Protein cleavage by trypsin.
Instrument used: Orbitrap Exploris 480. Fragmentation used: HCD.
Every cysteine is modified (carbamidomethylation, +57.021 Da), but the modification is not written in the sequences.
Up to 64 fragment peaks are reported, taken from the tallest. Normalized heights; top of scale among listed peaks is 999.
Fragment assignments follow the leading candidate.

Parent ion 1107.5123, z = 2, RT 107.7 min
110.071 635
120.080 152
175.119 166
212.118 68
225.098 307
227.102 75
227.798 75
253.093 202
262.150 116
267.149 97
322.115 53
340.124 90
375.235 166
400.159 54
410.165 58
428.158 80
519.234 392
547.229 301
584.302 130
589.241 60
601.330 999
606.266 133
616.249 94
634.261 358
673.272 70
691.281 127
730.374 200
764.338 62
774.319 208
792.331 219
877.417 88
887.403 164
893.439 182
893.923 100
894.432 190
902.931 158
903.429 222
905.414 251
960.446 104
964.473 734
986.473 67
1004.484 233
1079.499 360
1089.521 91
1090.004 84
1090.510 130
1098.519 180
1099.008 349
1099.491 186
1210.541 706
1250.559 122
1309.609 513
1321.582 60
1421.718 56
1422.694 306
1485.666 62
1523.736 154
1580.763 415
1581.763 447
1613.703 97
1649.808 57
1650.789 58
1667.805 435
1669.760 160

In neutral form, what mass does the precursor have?
In daltons, 2213.010, from (m/z − 1.00728) × 2.

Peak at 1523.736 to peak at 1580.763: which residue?
The interval measures 57.027 and matches glycine (G), residue mass 57.021.

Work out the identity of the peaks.
601.330: y5, 964.473: y8, 1210.541: y10, 110.071: imm. H, 1309.609: y11, 1581.763: y14 iso1, 1667.805: y15, 1580.763: y14, 519.234: a4, 1079.499: y9, 634.261: b5, 1099.008: precursor-NH3^2+, 225.098: internal HS, 1422.694: y12, 547.229: b4, 905.414: b8, 1004.484: b9, 903.429: y16^2+ iso1, 792.331: b7, 774.319: b7-H2O, 253.093: internal DH, 730.374: y6, 894.432: y16-H2O^2+ iso1, 893.439: y7, 1098.519: precursor-H2O^2+, 175.119: y1, 375.235: y3, 887.403: b8-H2O, 902.931: y16^2+, 1523.736: y13, 120.080: imm. F, 606.266: a5, 584.302: y5-NH3, 691.281: b6, 1250.559: b11, 262.150: y2, 960.446: y17^2+, 893.923: y16-H2O^2+, 1613.703: b14, 267.149: a2, 616.249: b5-H2O, 340.124: internal DHS, 877.417: a8, 227.102: internal EP, 673.272: b6-H2O, 986.473: b9-H2O, 764.338: a7, 1321.582: b12, 400.159: internal FDH, 322.115: internal DHS-H2O

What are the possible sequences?
1) FFDHSGTLVMDAYEPEISR [firm]

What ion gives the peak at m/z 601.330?
That peak, m/z 601.330, is y5: the last 5 residues (PEISR), charge 1+.

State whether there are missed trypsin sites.
Zero.

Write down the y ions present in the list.
y1, y2, y3, y5, y6, y7, y8, y9, y10, y11, y12, y13, y14, y15, y16 and y17.

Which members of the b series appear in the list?
b4, b5, b6, b7, b8, b9, b11, b12 and b14.